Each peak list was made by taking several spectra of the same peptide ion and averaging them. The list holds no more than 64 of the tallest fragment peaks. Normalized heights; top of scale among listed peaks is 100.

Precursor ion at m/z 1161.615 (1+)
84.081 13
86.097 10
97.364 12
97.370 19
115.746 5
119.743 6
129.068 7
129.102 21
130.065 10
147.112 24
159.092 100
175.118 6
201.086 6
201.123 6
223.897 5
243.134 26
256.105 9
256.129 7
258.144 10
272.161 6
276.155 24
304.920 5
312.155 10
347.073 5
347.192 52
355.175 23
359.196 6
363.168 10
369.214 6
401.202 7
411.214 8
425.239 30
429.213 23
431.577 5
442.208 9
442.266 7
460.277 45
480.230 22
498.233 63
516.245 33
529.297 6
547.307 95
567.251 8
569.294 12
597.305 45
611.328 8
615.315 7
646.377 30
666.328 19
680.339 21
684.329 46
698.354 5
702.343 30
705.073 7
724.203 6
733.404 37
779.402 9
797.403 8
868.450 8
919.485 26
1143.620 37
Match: EIWSVSLAEK [99%]
Mods: none
Chemical formula: C53H84N12O17
Monoisotopic mass: 1160.6077 Da
Backbone bonds with an ion: 8 of 9
Source protein: Outer membrane protein assembly factor BamB (bamB, P77774)
Location: 91-100
Species: Escherichia coli
Annotation: 147.112 = y1+ | 276.155 = y2+ | 347.192 = y3+ | 460.277 = y4+ | 547.307 = y5+ | 646.377 = y6+ | 733.404 = y7+ | 919.485 = y8+ | 243.134 = b2+ | 429.213 = b3+ | 516.245 = b4+ | 615.315 = b5+ | 702.343 = b6+ | 129.102 = y1-H2O+ | 258.144 = y2-H2O+ | 442.266 = y4-H2O+ | 529.297 = y5-H2O+ | 597.305 = b5-H2O+ | 684.329 = b6-H2O+ | 868.450 = b8-H2O+ | 1143.620 = precursor-H2O+ | 201.086 = internal AE | 201.123 = internal SL | 272.161 = internal SLA | 401.202 = internal SLAE | 84.081 = imm(K-NH3) | 86.097 = imm(L/I) | 159.092 = imm(W)

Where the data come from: The biological material was derived from Escherichia coli. Fragmentation used: HCD.